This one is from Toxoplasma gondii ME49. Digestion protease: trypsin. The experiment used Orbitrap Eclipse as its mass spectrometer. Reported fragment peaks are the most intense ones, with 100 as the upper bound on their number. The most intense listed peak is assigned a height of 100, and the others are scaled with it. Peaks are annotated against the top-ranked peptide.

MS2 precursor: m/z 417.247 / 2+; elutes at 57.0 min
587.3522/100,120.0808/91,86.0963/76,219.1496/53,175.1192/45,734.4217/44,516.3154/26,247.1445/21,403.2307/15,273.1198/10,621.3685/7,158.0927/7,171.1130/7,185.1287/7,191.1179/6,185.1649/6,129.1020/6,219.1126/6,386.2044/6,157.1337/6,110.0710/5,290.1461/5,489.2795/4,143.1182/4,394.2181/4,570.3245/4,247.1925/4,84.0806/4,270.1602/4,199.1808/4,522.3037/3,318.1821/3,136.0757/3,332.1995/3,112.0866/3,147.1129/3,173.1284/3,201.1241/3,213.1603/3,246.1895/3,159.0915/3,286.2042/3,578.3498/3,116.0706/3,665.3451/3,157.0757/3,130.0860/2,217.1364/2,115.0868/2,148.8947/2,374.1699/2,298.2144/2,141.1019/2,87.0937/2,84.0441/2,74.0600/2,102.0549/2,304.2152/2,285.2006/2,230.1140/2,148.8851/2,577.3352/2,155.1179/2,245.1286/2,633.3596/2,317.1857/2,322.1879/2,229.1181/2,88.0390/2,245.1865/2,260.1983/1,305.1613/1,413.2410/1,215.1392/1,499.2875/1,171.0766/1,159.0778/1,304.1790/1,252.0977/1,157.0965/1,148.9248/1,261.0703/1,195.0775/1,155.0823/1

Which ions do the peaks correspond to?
{"y1": 175.1192, "y2": 290.1461, "y3": 403.2307, "y4": 516.3154, "y5": 587.3522, "y6": 734.4217, "b2": 247.1445, "b3": 318.1821, "y1-NH3": 158.0927, "y2-NH3": 273.1198, "y3-NH3": 386.2044, "y4-NH3": 499.2875, "y5-NH3": 570.3245, "a2": 219.1496, "internal AL-CO": 157.1337, "internal AL": 185.1287, "internal FA-CO": 191.1179, "internal ID-CO": 201.1241, "internal FA": 219.1126, "internal ID": 229.1181, "internal ALI": 298.2144, "internal FAL": 332.1995, "internal ALID": 413.2410, "imm. L/I": 86.0963, "imm. D": 88.0390, "imm. R-NH3": 112.0866, "imm. F": 120.0808}

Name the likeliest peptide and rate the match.
VFALIDR
Certainty: 99%

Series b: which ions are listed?
b2 and b3.

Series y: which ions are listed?
y1, y2, y3, y4, y5 and y6.

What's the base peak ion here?
That's y5 at m/z 587.3522, in other words the last 5 residues (ALIDR), charge 1+.

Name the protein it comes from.
ATP-binding cassette transporter ABC.B1 (ABCB1, A0A125YSH6), residues 1046 to 1052.